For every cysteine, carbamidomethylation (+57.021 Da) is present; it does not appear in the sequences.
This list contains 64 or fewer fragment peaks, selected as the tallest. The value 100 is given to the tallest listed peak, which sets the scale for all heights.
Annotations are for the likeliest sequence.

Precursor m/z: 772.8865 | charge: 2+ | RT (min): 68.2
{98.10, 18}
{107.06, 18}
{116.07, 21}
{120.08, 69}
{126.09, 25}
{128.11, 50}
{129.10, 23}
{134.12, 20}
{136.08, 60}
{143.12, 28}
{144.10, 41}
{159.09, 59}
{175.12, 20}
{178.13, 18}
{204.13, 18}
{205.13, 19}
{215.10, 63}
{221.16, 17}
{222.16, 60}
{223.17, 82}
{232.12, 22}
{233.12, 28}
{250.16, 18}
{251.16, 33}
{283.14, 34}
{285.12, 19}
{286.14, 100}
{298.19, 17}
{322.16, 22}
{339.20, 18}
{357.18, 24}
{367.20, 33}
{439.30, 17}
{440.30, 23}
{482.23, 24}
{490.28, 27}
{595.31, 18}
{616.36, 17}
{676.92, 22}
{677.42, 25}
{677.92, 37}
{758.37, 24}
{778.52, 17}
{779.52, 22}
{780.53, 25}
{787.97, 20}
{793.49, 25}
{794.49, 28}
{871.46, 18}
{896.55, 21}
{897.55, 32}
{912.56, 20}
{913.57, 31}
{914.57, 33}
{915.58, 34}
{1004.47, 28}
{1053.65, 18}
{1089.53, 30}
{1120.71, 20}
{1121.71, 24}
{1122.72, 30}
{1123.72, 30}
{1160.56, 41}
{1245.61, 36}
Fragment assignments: 204.13 (y2 +GK), 367.20 (y3 +Y), 482.23 (y4 +D), 595.31 (y5 +L), 758.37 (y6 +Y), 871.46 (y7 +L), 1089.53 (y9 +SM), 1160.56 (y10 +A), 215.10 (b2 +VD), 286.14 (b3 +A), 129.10 (y1-H2O), 357.18 (int. DAVA), 136.08 (imm Y)
Best hit: VDAVASMLYLDYGK [moderate, 70%]; else IDGVASMLYLDYGK [very low, 30%]
The fragments do not clearly separate these candidates.
Precursor neutral mass: 1543.758 Da

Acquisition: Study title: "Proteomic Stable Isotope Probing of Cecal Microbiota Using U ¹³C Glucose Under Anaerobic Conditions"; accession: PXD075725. Proteomic stable isotope probing was used to identify active members of mouse cecal microbiota that assimilate carbon from glucose. Cecal microbiota were incubated anaerobically in deoxygenated M9 medium with 100% U-13C glucose, and proteins were analysed by metaproteomics to measure 13C incorporation. Proteins extracted from anaerobic cultures, FASP trypsin digestion (30 kDa filters), desalted; 1 µg peptides on XSelect CSH C18 nanoLC, 90 min gradient, Orbitrap Fusion DDA, HCD MS2 at 30,000 resolution, 5 m/z isolation window. The digesting enzyme was trypsin. Run on Orbitrap Fusion Lumos, fragmented with HCD.